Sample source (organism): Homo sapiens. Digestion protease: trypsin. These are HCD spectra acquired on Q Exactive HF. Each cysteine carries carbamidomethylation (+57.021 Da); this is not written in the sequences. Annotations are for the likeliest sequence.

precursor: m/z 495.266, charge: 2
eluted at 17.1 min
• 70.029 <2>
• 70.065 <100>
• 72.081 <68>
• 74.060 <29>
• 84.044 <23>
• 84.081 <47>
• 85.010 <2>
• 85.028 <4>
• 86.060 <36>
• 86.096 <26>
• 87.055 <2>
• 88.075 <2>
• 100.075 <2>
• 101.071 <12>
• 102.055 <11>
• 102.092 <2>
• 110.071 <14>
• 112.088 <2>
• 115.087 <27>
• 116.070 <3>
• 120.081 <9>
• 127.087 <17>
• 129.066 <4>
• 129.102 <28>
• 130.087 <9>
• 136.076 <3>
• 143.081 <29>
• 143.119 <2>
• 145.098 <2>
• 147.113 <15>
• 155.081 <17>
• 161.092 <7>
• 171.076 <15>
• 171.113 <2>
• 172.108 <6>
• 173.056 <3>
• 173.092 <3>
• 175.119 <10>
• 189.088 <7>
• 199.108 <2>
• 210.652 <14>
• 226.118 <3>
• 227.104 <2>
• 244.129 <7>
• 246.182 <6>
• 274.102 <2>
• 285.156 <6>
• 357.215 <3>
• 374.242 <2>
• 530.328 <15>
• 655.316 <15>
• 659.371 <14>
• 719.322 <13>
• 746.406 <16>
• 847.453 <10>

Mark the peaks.
mz,ion
147.11,y1 +K
246.18,y2 +V
374.24,y3 +Q
530.33,y5 +GV
659.37,y6 +E
746.41,y7 +S
847.45,y8 +T
143.08,b2 +AA
244.13,b3 +T
129.10,y1-H2O
130.09,y1-NH3
357.22,y3-NH3
226.12,b3-H2O
115.09,a2
274.10,internal-SEG
285.16,internal-GVQ
72.08,imm V
74.06,imm T
84.04,imm E-H2O
84.08,imm K-NH3
101.07,imm Q
102.06,imm E

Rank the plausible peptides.
AATSEGVQVK [99%]

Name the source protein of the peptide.
Methyl-CpG-binding protein 2 (MECP2, P51608), residues 201 to 210.

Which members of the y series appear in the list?
y1, y2, y3, y5, y6, y7 and y8.

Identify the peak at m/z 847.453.
m/z 847.453: y8, the last 8 residues (TSEGVQVK), charge 1+.

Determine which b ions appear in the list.
b2 and b3.